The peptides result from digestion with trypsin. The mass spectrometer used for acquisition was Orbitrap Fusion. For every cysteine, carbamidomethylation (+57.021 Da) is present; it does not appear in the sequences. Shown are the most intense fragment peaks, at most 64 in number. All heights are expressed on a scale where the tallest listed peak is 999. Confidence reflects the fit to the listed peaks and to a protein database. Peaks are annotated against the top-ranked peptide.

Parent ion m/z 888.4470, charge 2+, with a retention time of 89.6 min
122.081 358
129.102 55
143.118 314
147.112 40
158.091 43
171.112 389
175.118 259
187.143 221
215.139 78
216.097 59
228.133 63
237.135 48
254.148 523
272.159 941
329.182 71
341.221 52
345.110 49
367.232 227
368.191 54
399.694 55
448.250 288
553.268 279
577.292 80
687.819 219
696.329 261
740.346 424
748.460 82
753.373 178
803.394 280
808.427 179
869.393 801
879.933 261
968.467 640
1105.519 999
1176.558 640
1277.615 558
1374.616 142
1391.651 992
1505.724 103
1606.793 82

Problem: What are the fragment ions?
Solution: 143.12 is a2, 158.09 is y1-NH3, 171.11 is b2, 175.12 is y1, 187.14 is internal IT-CO, 215.14 is internal IT, 216.10 is internal NT, 228.13 is internal IN, 237.14 is internal HV, 254.15 is b3-H2O, 272.16 is b3, 329.18 is internal TIN, 367.23 is b4-H2O, 448.25 is y4, 553.27 is y9++, 577.29 is y5, 687.82 is y12-NH3++, 696.33 is y12++, 803.39 is y14++, 808.43 is b8, 869.39 is y7, 879.93 is parent-NH3++, 968.47 is y8, 1105.52 is y9, 1176.56 is y10, 1277.62 is y11, 1374.62 is y12-NH3, 1391.65 is y12

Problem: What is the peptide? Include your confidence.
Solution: GITINTAHVEYETATR
Estimated probability: 0.99

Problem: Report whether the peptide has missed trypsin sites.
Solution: None present.